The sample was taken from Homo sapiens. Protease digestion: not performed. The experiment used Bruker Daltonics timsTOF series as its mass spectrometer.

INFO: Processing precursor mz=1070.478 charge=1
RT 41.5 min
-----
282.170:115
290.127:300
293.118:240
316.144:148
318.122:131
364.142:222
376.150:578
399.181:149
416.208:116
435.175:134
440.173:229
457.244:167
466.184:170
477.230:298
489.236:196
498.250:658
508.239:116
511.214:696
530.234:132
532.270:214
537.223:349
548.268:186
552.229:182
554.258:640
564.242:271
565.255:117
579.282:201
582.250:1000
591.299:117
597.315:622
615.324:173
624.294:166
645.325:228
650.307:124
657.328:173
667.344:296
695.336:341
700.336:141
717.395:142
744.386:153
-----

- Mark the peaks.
  364.142 = internal YEA, 376.150 = y3, 440.173 = b3, 489.236 = y4, 511.214 = b4, 554.258 = a5, 564.242 = b5-H2O, 565.255 = b5-H2O isotope, 582.250 = b5, 667.344 = a6, 695.336 = b6

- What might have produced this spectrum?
  - FYEAAIPEM - confident